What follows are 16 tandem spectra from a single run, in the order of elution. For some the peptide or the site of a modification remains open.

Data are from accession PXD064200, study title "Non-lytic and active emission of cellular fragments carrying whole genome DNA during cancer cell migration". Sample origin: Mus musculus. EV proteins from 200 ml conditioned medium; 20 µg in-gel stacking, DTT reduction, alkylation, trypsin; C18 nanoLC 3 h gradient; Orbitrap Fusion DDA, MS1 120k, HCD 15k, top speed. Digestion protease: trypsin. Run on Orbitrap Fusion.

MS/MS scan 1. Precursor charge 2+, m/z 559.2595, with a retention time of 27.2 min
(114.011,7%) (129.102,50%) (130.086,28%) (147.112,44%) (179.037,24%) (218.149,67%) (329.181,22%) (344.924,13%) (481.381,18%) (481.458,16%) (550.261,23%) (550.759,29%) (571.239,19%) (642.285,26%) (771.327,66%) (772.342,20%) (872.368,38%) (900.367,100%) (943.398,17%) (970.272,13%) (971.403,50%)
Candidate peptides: {"[Formyl]-ERQEAEEAK": "likely"}
Fragment matches:
(114.011,7%)[n/a] (129.102,50%)[y1-H2O+] (130.086,28%)[y1-NH3+] (147.112,44%)[y1+] (179.037,24%)[n/a] (218.149,67%)[y2+] (329.181,22%)[y3-H2O+] (344.924,13%)[n/a] (481.381,18%)[n/a] (481.458,16%)[n/a] (550.261,23%)[n/a] (550.759,29%)[n/a] (571.239,19%)[n/a] (642.285,26%)[b5+] (771.327,66%)[b6+] (772.342,20%)[n/a] (872.368,38%)[a7+] (900.367,100%)[b7+] (943.398,17%)[n/a] (970.272,13%)[n/a] (971.403,50%)[b8+]

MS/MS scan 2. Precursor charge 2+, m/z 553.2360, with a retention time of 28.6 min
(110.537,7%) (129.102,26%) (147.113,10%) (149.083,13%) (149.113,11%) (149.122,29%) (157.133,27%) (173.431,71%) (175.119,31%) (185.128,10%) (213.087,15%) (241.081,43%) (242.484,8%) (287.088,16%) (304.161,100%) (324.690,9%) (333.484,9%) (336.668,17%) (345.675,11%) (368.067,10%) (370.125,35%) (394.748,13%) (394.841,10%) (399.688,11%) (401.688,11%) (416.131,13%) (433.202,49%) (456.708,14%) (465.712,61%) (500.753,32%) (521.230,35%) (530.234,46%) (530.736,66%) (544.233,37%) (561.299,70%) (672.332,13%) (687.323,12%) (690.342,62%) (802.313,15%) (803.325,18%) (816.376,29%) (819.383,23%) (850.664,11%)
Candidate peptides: {"[Formyl]-EEEEEKER": "likely"}
Fragment matches:
(110.537,7%)[n/a] (129.102,26%)[n/a] (147.113,10%)[n/a] (149.083,13%)[n/a] (149.113,11%)[n/a] (149.122,29%)[n/a] (157.133,27%)[n/a] (173.431,71%)[n/a] (175.119,31%)[y1+] (185.128,10%)[n/a] (213.087,15%)[n/a] (241.081,43%)[n/a] (242.484,8%)[n/a] (287.088,16%)[b2+] (304.161,100%)[y2+] (324.690,9%)[n/a] (333.484,9%)[n/a] (336.668,17%)[y5-H2O++] (345.675,11%)[y5++] (368.067,10%)[n/a] (370.125,35%)[n/a] (394.748,13%)[n/a] (394.841,10%)[n/a] (399.688,11%)[n/a] (401.688,11%)[y6-NH3++] (416.131,13%)[b3+] (433.202,49%)[n/a] (456.708,14%)[n/a] (465.712,61%)[y7-H2O++] (500.753,32%)[n/a] (521.230,35%)[n/a] (530.234,46%)[n/a] (530.736,66%)[n/a] (544.233,37%)[p-H2O++] (561.299,70%)[y4+] (672.332,13%)[y5-H2O+] (687.323,12%)[n/a] (690.342,62%)[y5+] (802.313,15%)[b6+] (803.325,18%)[n/a] (816.376,29%)[n/a] (819.383,23%)[y6+] (850.664,11%)[n/a]

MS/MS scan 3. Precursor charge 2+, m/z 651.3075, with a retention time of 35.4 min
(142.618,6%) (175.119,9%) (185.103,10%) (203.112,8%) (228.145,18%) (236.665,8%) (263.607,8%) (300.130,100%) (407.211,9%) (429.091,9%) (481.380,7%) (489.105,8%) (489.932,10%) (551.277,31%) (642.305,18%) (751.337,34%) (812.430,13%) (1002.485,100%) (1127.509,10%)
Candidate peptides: {"[Formyl]-RDPPAADSTTSR": "possible"}
Fragment matches:
(142.618,6%)[n/a] (175.119,9%)[y1+] (185.103,10%)[b1+] (203.112,8%)[n/a] (228.145,18%)[n/a] (236.665,8%)[n/a] (263.607,8%)[n/a] (300.130,100%)[b2+] (407.211,9%)[n/a] (429.091,9%)[n/a] (481.380,7%)[n/a] (489.105,8%)[n/a] (489.932,10%)[n/a] (551.277,31%)[y5+] (642.305,18%)[p-H2O++] (751.337,34%)[b7+] (812.430,13%)[n/a] (1002.485,100%)[y10+] (1127.509,10%)[b11+]

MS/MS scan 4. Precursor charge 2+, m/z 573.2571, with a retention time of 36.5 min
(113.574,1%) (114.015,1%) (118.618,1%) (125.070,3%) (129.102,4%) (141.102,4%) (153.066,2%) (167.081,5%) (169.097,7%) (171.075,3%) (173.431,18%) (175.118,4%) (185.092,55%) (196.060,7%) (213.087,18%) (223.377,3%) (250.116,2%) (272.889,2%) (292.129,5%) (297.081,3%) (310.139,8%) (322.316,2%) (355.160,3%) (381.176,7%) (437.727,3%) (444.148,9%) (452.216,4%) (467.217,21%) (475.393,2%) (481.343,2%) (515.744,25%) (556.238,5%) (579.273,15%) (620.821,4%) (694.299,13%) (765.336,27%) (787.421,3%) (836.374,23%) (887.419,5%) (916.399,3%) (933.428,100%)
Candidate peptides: {"DPPAADS[Formyl]TTSR": "unlikely", "DPPAADSTTS[Formyl]R": "unlikely", "DPPAADST[Formyl]TSR": "unlikely", "DPPAADSTT[Formyl]SR": "unlikely"}
Fragment matches (best match):
(113.574,1%)[n/a] (114.015,1%)[n/a] (118.618,1%)[n/a] (125.070,3%)[n/a] (129.102,4%)[n/a] (141.102,4%)[PA-CO internal] (153.066,2%)[n/a] (167.081,5%)[n/a] (169.097,7%)[PA internal] (171.075,3%)[n/a] (173.431,18%)[n/a] (175.118,4%)[y1+] (185.092,55%)[a2+] (196.060,7%)[n/a] (213.087,18%)[b2+] (223.377,3%)[n/a] (250.116,2%)[n/a] (272.889,2%)[n/a] (292.129,5%)[b3-H2O+] (297.081,3%)[n/a] (310.139,8%)[b3+] (322.316,2%)[n/a] (355.160,3%)[PAAD internal] (381.176,7%)[b4+] (437.727,3%)[n/a] (444.148,9%)[n/a] (452.216,4%)[b5+] (467.217,21%)[y9++] (475.393,2%)[n/a] (481.343,2%)[n/a] (515.744,25%)[y10++] (556.238,5%)[n/a] (579.273,15%)[y5+] (620.821,4%)[n/a] (694.299,13%)[y6+] (765.336,27%)[y7+] (787.421,3%)[n/a] (836.374,23%)[y8+] (887.419,5%)[n/a] (916.399,3%)[y9-NH3+] (933.428,100%)[y9+]

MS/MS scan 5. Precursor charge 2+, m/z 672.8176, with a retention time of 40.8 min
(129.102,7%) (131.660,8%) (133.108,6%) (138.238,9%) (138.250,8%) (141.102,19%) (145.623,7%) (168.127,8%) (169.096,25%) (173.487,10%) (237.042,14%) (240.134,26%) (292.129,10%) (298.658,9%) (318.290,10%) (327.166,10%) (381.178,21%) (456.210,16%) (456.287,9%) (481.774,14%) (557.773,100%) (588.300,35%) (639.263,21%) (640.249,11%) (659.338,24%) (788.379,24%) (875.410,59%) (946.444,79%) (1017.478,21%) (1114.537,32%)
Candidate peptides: {"ETPAASEAPS[Formyl]SAAK": "possible", "ETPAASEAPSS[Formyl]AAK": "possible"}
Protein: Brain acid soluble protein 1 (Basp1, Q91XV3)
Fragment matches (best match):
(129.102,7%)[y1-H2O+] (131.660,8%)[n/a] (133.108,6%)[n/a] (138.238,9%)[n/a] (138.250,8%)[n/a] (141.102,19%)[PA-CO internal] (145.623,7%)[n/a] (168.127,8%)[n/a] (169.096,25%)[PA internal] (173.487,10%)[n/a] (237.042,14%)[n/a] (240.134,26%)[PAA internal] (292.129,10%)[n/a] (298.658,9%)[n/a] (318.290,10%)[n/a] (327.166,10%)[PAAS internal] (381.178,21%)[b4-H2O+] (456.210,16%)[PAASE internal] (456.287,9%)[n/a] (481.774,14%)[n/a] (557.773,100%)[y12++] (588.300,35%)[y6+] (639.263,21%)[n/a] (640.249,11%)[n/a] (659.338,24%)[y7+] (788.379,24%)[y8+] (875.410,59%)[y9+] (946.444,79%)[y10+] (1017.478,21%)[y11+] (1114.537,32%)[y12+]

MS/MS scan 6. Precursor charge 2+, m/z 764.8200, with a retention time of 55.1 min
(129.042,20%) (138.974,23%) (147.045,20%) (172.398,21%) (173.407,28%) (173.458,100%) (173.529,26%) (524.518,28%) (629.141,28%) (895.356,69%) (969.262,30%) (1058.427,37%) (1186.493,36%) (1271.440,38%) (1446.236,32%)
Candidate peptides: {"ENVQYSSVNGDC[Carboxymethyl]R": "probable"}
Elemental formula: C60H93N19O26S
Calculated monoisotopic mass: 1527.6260 Da
Protein: Tumor-associated glycoprotein E4 (Pvr, Q60977)
Fragment matches:
(129.042,20%)[n/a] (138.974,23%)[n/a] (147.045,20%)[n/a] (172.398,21%)[n/a] (173.407,28%)[n/a] (173.458,100%)[n/a] (173.529,26%)[n/a] (524.518,28%)[n/a] (629.141,28%)[n/a] (895.356,69%)[y8+] (969.262,30%)[n/a] (1058.427,37%)[y9+] (1186.493,36%)[y10+] (1271.440,38%)[n/a] (1446.236,32%)[n/a]

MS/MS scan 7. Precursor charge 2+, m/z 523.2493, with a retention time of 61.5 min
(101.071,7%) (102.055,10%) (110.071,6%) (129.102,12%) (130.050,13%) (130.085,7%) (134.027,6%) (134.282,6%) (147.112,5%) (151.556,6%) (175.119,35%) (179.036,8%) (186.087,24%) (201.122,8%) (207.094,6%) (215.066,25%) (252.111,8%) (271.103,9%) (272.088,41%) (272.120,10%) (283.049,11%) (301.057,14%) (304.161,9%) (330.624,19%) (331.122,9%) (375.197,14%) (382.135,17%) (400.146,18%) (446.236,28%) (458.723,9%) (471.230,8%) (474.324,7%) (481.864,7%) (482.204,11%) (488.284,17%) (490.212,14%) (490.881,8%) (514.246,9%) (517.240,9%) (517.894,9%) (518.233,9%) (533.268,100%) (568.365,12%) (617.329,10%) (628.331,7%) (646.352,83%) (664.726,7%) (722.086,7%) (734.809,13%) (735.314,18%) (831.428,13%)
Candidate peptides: {"[Formyl]-GEGQLSAAER": "probable"}
Elemental formula: C41H68N14O18
Calculated monoisotopic mass: 1044.4836 Da
Protein: Elongation factor 2 (Eef2, P58252)
Fragment matches:
(101.071,7%)[Imm-Q] (102.055,10%)[Imm-E] (110.071,6%)[n/a] (129.102,12%)[n/a] (130.050,13%)[n/a] (130.085,7%)[n/a] (134.027,6%)[n/a] (134.282,6%)[n/a] (147.112,5%)[n/a] (151.556,6%)[n/a] (175.119,35%)[y1+] (179.036,8%)[n/a] (186.087,24%)[GQ internal] (201.122,8%)[LS internal] (207.094,6%)[n/a] (215.066,25%)[b2+] (252.111,8%)[n/a] (271.103,9%)[n/a] (272.088,41%)[b3+] (272.120,10%)[n/a] (283.049,11%)[n/a] (301.057,14%)[n/a] (304.161,9%)[y2+] (330.624,19%)[n/a] (331.122,9%)[n/a] (375.197,14%)[y3+] (382.135,17%)[b4-H2O+] (400.146,18%)[b4+] (446.236,28%)[y4+] (458.723,9%)[n/a] (471.230,8%)[n/a] (474.324,7%)[n/a] (481.864,7%)[n/a] (482.204,11%)[n/a] (488.284,17%)[n/a] (490.212,14%)[n/a] (490.881,8%)[n/a] (514.246,9%)[p-H2O++] (517.240,9%)[n/a] (517.894,9%)[n/a] (518.233,9%)[n/a] (533.268,100%)[y5+] (568.365,12%)[n/a] (617.329,10%)[n/a] (628.331,7%)[n/a] (646.352,83%)[y6+] (664.726,7%)[n/a] (722.086,7%)[n/a] (734.809,13%)[n/a] (735.314,18%)[n/a] (831.428,13%)[y8+]

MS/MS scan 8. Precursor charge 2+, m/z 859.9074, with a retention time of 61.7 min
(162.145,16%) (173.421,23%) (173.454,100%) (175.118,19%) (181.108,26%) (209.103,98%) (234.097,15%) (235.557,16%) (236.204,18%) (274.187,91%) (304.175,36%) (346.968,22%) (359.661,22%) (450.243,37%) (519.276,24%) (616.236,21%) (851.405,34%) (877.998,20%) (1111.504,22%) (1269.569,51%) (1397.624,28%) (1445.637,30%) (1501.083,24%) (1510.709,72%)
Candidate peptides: {"HALQSAS[Formyl]AGSGSFTDVR": "unlikely", "HALQSASAGS[Formyl]GSFTDVR": "unlikely", "HALQSASAGSGS[Formyl]FTDVR": "unlikely"}
Fragment matches (best match):
(162.145,16%)[n/a] (173.421,23%)[n/a] (173.454,100%)[n/a] (175.118,19%)[y1+] (181.108,26%)[a2+] (209.103,98%)[b2+] (234.097,15%)[n/a] (235.557,16%)[n/a] (236.204,18%)[n/a] (274.187,91%)[y2+] (304.175,36%)[b3-H2O+] (346.968,22%)[n/a] (359.661,22%)[n/a] (450.243,37%)[b4+] (519.276,24%)[b5-H2O+] (616.236,21%)[n/a] (851.405,34%)[b9+] (877.998,20%)[n/a] (1111.504,22%)[y11+] (1269.569,51%)[y13+] (1397.624,28%)[y14+] (1445.637,30%)[b15+] (1501.083,24%)[n/a] (1510.709,72%)[y15+]

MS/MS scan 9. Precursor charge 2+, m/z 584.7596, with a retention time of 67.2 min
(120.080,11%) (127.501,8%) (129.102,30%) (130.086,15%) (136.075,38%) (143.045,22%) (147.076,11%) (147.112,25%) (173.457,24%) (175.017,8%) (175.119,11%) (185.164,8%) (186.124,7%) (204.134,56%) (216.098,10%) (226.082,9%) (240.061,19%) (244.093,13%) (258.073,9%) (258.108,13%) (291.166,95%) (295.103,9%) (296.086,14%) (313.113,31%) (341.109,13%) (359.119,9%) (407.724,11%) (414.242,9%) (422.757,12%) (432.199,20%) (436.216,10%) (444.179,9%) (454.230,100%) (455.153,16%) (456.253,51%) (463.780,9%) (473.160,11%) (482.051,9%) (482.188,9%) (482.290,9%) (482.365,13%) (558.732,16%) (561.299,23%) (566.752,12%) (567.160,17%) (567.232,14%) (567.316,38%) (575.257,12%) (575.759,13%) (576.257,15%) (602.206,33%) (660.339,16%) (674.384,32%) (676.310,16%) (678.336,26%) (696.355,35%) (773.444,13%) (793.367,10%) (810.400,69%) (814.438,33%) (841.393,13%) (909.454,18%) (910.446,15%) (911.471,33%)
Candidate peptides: {"[Formyl]-DNTNEIYSGK": "probable"}
Elemental formula: C48H73N13O21
Calculated monoisotopic mass: 1167.5044 Da
Protein: Integrin beta-1 (Itgb1, P09055)
Fragment matches:
(120.080,11%)[n/a] (127.501,8%)[n/a] (129.102,30%)[y1-H2O+] (130.086,15%)[y1-NH3+] (136.075,38%)[Imm-Y] (143.045,22%)[n/a] (147.076,11%)[n/a] (147.112,25%)[y1+] (173.457,24%)[n/a] (175.017,8%)[n/a] (175.119,11%)[n/a] (185.164,8%)[n/a] (186.124,7%)[y2-H2O+] (204.134,56%)[y2+] (216.098,10%)[NT internal] (226.082,9%)[NE-H2O internal] (240.061,19%)[b2-H2O+] (244.093,13%)[NE internal] (258.073,9%)[b2+] (258.108,13%)[n/a] (291.166,95%)[y3+] (295.103,9%)[n/a] (296.086,14%)[n/a] (313.113,31%)[n/a] (341.109,13%)[b3-H2O+] (359.119,9%)[b3+] (407.724,11%)[n/a] (414.242,9%)[n/a] (422.757,12%)[n/a] (432.199,20%)[n/a] (436.216,10%)[y4-H2O+] (444.179,9%)[n/a] (454.230,100%)[y4+] (455.153,16%)[b4-H2O+] (456.253,51%)[n/a] (463.780,9%)[n/a] (473.160,11%)[b4+] (482.051,9%)[n/a] (482.188,9%)[n/a] (482.290,9%)[n/a] (482.365,13%)[n/a] (558.732,16%)[n/a] (561.299,23%)[n/a] (566.752,12%)[n/a] (567.160,17%)[n/a] (567.232,14%)[n/a] (567.316,38%)[y5+] (575.257,12%)[n/a] (575.759,13%)[p-H2O++] (576.257,15%)[p-H2O++ isotope] (602.206,33%)[b5+] (660.339,16%)[n/a] (674.384,32%)[n/a] (676.310,16%)[n/a] (678.336,26%)[y6-H2O+] (696.355,35%)[y6+] (773.444,13%)[n/a] (793.367,10%)[y7-NH3+] (810.400,69%)[y7+] (814.438,33%)[n/a] (841.393,13%)[n/a] (909.454,18%)[n/a] (910.446,15%)[n/a] (911.471,33%)[n/a]

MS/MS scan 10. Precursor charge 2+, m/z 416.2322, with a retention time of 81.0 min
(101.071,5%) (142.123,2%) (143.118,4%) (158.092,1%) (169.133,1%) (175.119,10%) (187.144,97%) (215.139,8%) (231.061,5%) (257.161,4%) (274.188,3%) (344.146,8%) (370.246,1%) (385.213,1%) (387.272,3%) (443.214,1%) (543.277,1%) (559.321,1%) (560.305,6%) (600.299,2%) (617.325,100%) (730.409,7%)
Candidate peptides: {"DDTLLVR": "likely", "[Formyl]-DSLTLVR": "unlikely", "TLEEAIR": "unlikely"}
Fragment matches (best match):
(101.071,5%)[n/a] (142.123,2%)[n/a] (143.118,4%)[n/a] (158.092,1%)[y1-NH3+] (169.133,1%)[n/a] (175.119,10%)[y1+] (187.144,97%)[n/a] (215.139,8%)[n/a] (231.061,5%)[b2+] (257.161,4%)[y2-NH3+] (274.188,3%)[y2+] (344.146,8%)[n/a] (370.246,1%)[y3-NH3+] (385.213,1%)[n/a] (387.272,3%)[y3+] (443.214,1%)[n/a] (543.277,1%)[n/a] (559.321,1%)[n/a] (560.305,6%)[n/a] (600.299,2%)[n/a] (617.325,100%)[n/a] (730.409,7%)[n/a]

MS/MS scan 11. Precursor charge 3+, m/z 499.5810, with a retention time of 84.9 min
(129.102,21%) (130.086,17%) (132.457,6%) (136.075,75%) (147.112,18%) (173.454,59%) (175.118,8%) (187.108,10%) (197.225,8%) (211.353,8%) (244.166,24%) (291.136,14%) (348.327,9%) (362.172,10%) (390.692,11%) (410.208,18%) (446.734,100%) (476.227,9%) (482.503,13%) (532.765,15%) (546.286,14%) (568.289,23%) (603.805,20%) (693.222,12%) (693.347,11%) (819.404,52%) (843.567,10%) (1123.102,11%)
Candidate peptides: {"[Formyl]-VYAALGNHDFHPK": "probable"}
Elemental formula: C69H97N19O19
Calculated monoisotopic mass: 1495.7208 Da
Protein: Acid sphingomyelinase-like phosphodiesterase 3b (Smpdl3b, P58242)
Fragment matches:
(129.102,21%)[y1-H2O+] (130.086,17%)[y1-NH3+] (132.457,6%)[n/a] (136.075,75%)[Imm-Y] (147.112,18%)[y1+] (173.454,59%)[n/a] (175.118,8%)[n/a] (187.108,10%)[n/a] (197.225,8%)[n/a] (211.353,8%)[n/a] (244.166,24%)[y2+] (291.136,14%)[b2+] (348.327,9%)[n/a] (362.172,10%)[b3+] (390.692,11%)[y6++] (410.208,18%)[n/a] (446.734,100%)[n/a] (476.227,9%)[y8++] (482.503,13%)[n/a] (532.765,15%)[y9++] (546.286,14%)[b5+] (568.289,23%)[y10++] (603.805,20%)[y11++] (693.222,12%)[n/a] (693.347,11%)[n/a] (819.404,52%)[n/a] (843.567,10%)[n/a] (1123.102,11%)[n/a]

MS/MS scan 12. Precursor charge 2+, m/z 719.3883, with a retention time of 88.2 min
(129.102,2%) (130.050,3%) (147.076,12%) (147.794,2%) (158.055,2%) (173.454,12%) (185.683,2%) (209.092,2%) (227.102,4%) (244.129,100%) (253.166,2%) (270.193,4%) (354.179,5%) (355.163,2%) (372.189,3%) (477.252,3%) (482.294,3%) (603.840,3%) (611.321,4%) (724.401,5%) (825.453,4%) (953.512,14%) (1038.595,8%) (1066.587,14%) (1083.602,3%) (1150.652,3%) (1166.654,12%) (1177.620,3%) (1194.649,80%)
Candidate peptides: {"LRPEDITQIQPQ": "confident"}
Elemental formula: C62H104N18O21
Calculated monoisotopic mass: 1436.7623 Da
Protein: Integrin beta-1 (Itgb1, P09055)
Fragment matches:
(129.102,2%)[n/a] (130.050,3%)[y1-NH3+] (147.076,12%)[y1+] (147.794,2%)[n/a] (158.055,2%)[n/a] (173.454,12%)[n/a] (185.683,2%)[n/a] (209.092,2%)[n/a] (227.102,4%)[y2-NH3+] (244.129,100%)[y2+] (253.166,2%)[b2-NH3+] (270.193,4%)[b2+] (354.179,5%)[y3-H2O+] (355.163,2%)[y3-NH3+] (372.189,3%)[y3+] (477.252,3%)[b8++] (482.294,3%)[n/a] (603.840,3%)[n/a] (611.321,4%)[b5+] (724.401,5%)[b6+] (825.453,4%)[b7+] (953.512,14%)[b8+] (1038.595,8%)[a9+] (1066.587,14%)[b9+] (1083.602,3%)[n/a] (1150.652,3%)[n/a] (1166.654,12%)[a10+] (1177.620,3%)[b10-NH3+] (1194.649,80%)[b10+]

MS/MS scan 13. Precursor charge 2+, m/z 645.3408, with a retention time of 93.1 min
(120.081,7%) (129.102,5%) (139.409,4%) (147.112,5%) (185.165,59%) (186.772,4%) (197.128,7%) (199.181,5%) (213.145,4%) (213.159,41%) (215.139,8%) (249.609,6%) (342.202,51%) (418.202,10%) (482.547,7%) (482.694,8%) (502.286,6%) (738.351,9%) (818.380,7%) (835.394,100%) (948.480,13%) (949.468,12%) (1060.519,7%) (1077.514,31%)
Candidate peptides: {"IVEIPFNS[Formyl]TNK": "possible", "IVEIPFNST[Formyl]NK": "unlikely"}
Protein: Sodium/potassium-transporting ATPase subunit alpha-1 (Atp1a1, Q8VDN2)
Fragment matches (best match):
(120.081,7%)[Imm-F] (129.102,5%)[y1-H2O+] (139.409,4%)[n/a] (147.112,5%)[y1+] (185.165,59%)[a2+] (186.772,4%)[n/a] (197.128,7%)[n/a] (199.181,5%)[n/a] (213.145,4%)[n/a] (213.159,41%)[b2+] (215.139,8%)[n/a] (249.609,6%)[n/a] (342.202,51%)[b3+] (418.202,10%)[y7++] (482.547,7%)[n/a] (482.694,8%)[n/a] (502.286,6%)[n/a] (738.351,9%)[y6+] (818.380,7%)[n/a] (835.394,100%)[y7+] (948.480,13%)[y8+] (949.468,12%)[n/a] (1060.519,7%)[n/a] (1077.514,31%)[y9+]

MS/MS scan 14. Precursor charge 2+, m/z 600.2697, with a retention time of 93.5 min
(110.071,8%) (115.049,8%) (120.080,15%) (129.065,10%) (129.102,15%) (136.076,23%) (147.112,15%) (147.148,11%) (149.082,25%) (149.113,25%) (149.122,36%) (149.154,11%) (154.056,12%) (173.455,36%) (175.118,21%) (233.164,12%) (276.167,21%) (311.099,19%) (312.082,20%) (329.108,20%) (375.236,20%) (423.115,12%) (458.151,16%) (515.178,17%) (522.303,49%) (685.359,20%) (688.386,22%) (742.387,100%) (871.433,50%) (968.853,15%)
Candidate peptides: {"[Formyl]-GNEEGYFVTR": "probable"}
Elemental formula: C52H74N14O19
Calculated monoisotopic mass: 1198.5255 Da
Protein: Fibulin-2 (Fbln2, P37889)
Fragment matches:
(110.071,8%)[n/a] (115.049,8%)[n/a] (120.080,15%)[Imm-F] (129.065,10%)[n/a] (129.102,15%)[n/a] (136.076,23%)[Imm-Y] (147.112,15%)[n/a] (147.148,11%)[n/a] (149.082,25%)[n/a] (149.113,25%)[n/a] (149.122,36%)[n/a] (149.154,11%)[n/a] (154.056,12%)[n/a] (173.455,36%)[n/a] (175.118,21%)[y1+] (233.164,12%)[n/a] (276.167,21%)[y2+] (311.099,19%)[b3-H2O+] (312.082,20%)[b3-NH3+] (329.108,20%)[b3+] (375.236,20%)[y3+] (423.115,12%)[n/a] (458.151,16%)[b4+] (515.178,17%)[b5+] (522.303,49%)[y4+] (685.359,20%)[y5+] (688.386,22%)[n/a] (742.387,100%)[y6+] (871.433,50%)[y7+] (968.853,15%)[n/a]

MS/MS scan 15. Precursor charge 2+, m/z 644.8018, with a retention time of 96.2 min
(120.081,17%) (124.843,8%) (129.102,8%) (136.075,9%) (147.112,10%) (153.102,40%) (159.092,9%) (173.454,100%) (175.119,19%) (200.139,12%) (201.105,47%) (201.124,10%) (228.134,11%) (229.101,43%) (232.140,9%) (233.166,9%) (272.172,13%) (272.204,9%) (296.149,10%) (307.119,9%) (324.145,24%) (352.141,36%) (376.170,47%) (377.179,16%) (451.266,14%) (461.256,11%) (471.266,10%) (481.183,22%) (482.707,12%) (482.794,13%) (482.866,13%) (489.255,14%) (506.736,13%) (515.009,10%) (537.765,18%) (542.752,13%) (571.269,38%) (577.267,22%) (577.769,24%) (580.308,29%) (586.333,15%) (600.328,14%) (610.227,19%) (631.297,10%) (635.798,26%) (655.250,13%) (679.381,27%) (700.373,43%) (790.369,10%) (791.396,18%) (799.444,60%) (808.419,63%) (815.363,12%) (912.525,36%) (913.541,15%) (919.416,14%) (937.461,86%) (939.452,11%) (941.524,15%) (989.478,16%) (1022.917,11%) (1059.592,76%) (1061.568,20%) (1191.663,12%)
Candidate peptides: {"[Formyl]-WHEEVEIYR": "probable"}
Elemental formula: C59H81N15O18
Calculated monoisotopic mass: 1287.5884 Da
Protein: Apolipoprotein A-I (APOA1, P15497)
Fragment matches:
(120.081,17%)[n/a] (124.843,8%)[n/a] (129.102,8%)[n/a] (136.075,9%)[Imm-Y] (147.112,10%)[n/a] (153.102,40%)[n/a] (159.092,9%)[Imm-W] (173.454,100%)[n/a] (175.119,19%)[y1+] (200.139,12%)[n/a] (201.105,47%)[n/a] (201.124,10%)[n/a] (228.134,11%)[n/a] (229.101,43%)[n/a] (232.140,9%)[n/a] (233.166,9%)[n/a] (272.172,13%)[n/a] (272.204,9%)[n/a] (296.149,10%)[n/a] (307.119,9%)[n/a] (324.145,24%)[a2+] (352.141,36%)[b2+] (376.170,47%)[n/a] (377.179,16%)[n/a] (451.266,14%)[y3+] (461.256,11%)[n/a] (471.266,10%)[n/a] (481.183,22%)[b3+] (482.707,12%)[n/a] (482.794,13%)[n/a] (482.866,13%)[n/a] (489.255,14%)[n/a] (506.736,13%)[n/a] (515.009,10%)[n/a] (537.765,18%)[y8++] (542.752,13%)[n/a] (571.269,38%)[n/a] (577.267,22%)[n/a] (577.769,24%)[n/a] (580.308,29%)[y4+] (586.333,15%)[n/a] (600.328,14%)[n/a] (610.227,19%)[b4+] (631.297,10%)[n/a] (635.798,26%)[p-H2O++] (655.250,13%)[n/a] (679.381,27%)[y5+] (700.373,43%)[n/a] (790.369,10%)[n/a] (791.396,18%)[y6-NH3+] (799.444,60%)[n/a] (808.419,63%)[y6+] (815.363,12%)[n/a] (912.525,36%)[n/a] (913.541,15%)[n/a] (919.416,14%)[n/a] (937.461,86%)[y7+] (939.452,11%)[n/a] (941.524,15%)[n/a] (989.478,16%)[n/a] (1022.917,11%)[n/a] (1059.592,76%)[n/a] (1061.568,20%)[n/a] (1191.663,12%)[n/a]

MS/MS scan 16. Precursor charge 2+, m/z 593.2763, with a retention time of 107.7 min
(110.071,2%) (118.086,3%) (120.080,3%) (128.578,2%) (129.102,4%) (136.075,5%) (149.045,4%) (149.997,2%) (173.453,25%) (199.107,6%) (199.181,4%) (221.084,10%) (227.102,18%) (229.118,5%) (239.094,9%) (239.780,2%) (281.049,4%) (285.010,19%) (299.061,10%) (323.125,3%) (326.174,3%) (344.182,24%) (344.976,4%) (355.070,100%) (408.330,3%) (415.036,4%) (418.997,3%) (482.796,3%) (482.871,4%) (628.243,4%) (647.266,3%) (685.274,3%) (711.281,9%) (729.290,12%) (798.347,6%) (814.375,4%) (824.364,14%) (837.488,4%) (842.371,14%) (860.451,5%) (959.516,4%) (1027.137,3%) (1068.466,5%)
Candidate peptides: {"[Formyl]-SLM[Oxidation]DHTIPEV": "possible", "S[Formyl]LM[Oxidation]DHTIPEV": "unlikely"}
Protein: Syntenin-1 (Sdcbp, O08992)
Fragment matches (best match):
(110.071,2%)[Imm-H] (118.086,3%)[y1+] (120.080,3%)[n/a] (128.578,2%)[n/a] (129.102,4%)[n/a] (136.075,5%)[n/a] (149.045,4%)[n/a] (149.997,2%)[n/a] (173.453,25%)[n/a] (199.107,6%)[n/a] (199.181,4%)[n/a] (221.084,10%)[n/a] (227.102,18%)[n/a] (229.118,5%)[b2+] (239.094,9%)[n/a] (239.780,2%)[n/a] (281.049,4%)[n/a] (285.010,19%)[n/a] (299.061,10%)[n/a] (323.125,3%)[n/a] (326.174,3%)[y3-H2O+] (344.182,24%)[y3+] (344.976,4%)[n/a] (355.070,100%)[n/a] (408.330,3%)[n/a] (415.036,4%)[n/a] (418.997,3%)[n/a] (482.796,3%)[n/a] (482.871,4%)[n/a] (628.243,4%)[b5+] (647.266,3%)[n/a] (685.274,3%)[n/a] (711.281,9%)[b6-H2O+] (729.290,12%)[b6+] (798.347,6%)[n/a] (814.375,4%)[a7+] (824.364,14%)[b7-H2O+] (837.488,4%)[n/a] (842.371,14%)[b7+] (860.451,5%)[n/a] (959.516,4%)[n/a] (1027.137,3%)[n/a] (1068.466,5%)[b9+]